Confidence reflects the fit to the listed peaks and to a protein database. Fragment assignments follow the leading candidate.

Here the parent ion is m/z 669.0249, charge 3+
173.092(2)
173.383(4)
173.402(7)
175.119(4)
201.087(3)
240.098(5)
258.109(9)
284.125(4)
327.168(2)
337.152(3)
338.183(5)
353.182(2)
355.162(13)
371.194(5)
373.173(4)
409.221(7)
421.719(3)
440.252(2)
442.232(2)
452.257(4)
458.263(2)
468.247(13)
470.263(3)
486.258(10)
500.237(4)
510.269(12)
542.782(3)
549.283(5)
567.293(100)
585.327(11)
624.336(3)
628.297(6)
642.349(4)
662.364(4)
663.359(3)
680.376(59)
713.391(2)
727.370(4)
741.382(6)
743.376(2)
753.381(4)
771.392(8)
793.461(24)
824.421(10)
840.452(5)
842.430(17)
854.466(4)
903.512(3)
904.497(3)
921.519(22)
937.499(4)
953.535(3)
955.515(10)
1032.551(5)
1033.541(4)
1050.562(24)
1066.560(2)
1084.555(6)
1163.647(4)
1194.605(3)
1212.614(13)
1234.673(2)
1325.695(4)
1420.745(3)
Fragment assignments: 567.29 is y5, 680.38 is y6, 793.46 is y7, 1050.56 is y9, 921.52 is y8, 842.43 is b9, 1212.61 is b12, 355.16 is b4-H2O, 468.25 is b5-H2O, 510.27 is y4, 585.33 is b6, 486.26 is b5, 824.42 is b9-H2O, 955.52 is b10, 258.11 is int. EQ, 771.39 is b8, 409.22 is y3, 1084.56 is b11, 549.28 is y5-H2O, 371.19 is int. IEQ, 240.10 is int. EQ-H2O, 1032.55 is y9-H2O, 338.18 is y2, 1325.70 is b13, 1163.65 is y10, 753.38 is b8-H2O, 1033.54 is y9-NH3, 452.26 is y8-H2O++, 373.17 is b4, 662.36 is y6-H2O, 284.13 is b3-H2O, 937.50 is b10-H2O, 642.35 is b7, 175.12 is y1, 201.09 is b2, 1420.75 is y13, 1194.61 is b12-H2O, 624.34 is b7-H2O, 904.50 is y8-NH3, 903.51 is y8-H2O, 1234.67 is y11, 353.18 is int. IEQ-H2O, 458.26 is a5, 173.09 is a2, 442.23 is int. AIEQ
Proposed peptide: EATALVGEAIEQLLGTAYR (0.99)
Mods: none | Molecular formula: C88H145N23O30 | Monoisotopic mass: 2004.0528 Da | Precursor mass error: +0.0 ppm | Matched intensity: 87% | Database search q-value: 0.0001 | Protein: Magnesium-chelatase 38 kDa subunit (bchI2, A0A0D8FRT8)

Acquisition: Sample: Ferrimicrobium acidiphilum DSM 19497. The protein sample was treated with trypsin for digestion. MS2 spectra: HCD, acquired on Orbitrap Fusion.